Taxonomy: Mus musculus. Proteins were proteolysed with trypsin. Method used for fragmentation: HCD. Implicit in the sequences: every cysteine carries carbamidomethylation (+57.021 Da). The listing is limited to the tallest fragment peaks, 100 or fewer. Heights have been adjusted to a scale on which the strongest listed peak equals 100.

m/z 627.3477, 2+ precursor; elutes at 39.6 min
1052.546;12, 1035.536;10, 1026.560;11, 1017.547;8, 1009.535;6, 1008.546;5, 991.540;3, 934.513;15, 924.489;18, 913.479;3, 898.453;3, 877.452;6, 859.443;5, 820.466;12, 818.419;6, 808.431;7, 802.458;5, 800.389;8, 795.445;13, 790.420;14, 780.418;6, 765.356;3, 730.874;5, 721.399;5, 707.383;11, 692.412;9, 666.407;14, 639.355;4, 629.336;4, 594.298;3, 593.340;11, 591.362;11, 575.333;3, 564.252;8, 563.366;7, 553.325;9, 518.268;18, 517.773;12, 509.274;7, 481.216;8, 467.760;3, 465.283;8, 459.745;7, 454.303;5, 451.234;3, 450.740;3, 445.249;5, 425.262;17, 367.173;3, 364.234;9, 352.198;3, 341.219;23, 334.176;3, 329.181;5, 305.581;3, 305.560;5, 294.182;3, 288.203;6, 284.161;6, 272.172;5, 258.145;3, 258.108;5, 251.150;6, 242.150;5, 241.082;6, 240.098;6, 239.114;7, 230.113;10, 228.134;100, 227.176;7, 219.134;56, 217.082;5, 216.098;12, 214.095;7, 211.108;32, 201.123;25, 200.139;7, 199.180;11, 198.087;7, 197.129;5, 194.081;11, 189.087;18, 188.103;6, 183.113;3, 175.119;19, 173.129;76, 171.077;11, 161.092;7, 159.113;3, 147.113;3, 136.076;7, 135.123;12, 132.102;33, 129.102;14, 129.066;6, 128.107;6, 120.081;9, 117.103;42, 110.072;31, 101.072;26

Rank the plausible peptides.
VQLLHTQNTSL, 99%

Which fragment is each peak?
132.102 (y1); 219.134 (y2); 800.389 (y7); 913.479 (y8); 1026.560 (y9); 228.134 (b2); 341.219 (b3); 454.303 (b4); 591.362 (b5); 692.412 (b6); 820.466 (b7); 934.513 (b8); 467.760 (b8 2+); 201.123 (y2-H2O); 1008.546 (y9-H2O); 1009.535 (y9-NH3); 211.108 (b2-NH3); 802.458 (b7-H2O); 1017.547 (b9-H2O); 509.274 (b9-H2O 2+); 200.139 (a2); 563.366 (a5); 352.198 (int LHT); 364.234 (int LLH); 367.173 (int HTQ); 465.283 (int LLHT); 481.216 (int HTQN); 101.072 (Q immonium); 110.072 (H immonium)

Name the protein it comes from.
Myosin-2 (Myh2, G3UW82), residues 1720 to 1730 (other genes whose proteins hold it: 4).

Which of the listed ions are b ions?
b2, b3, b4, b5, b6, b7 and b8.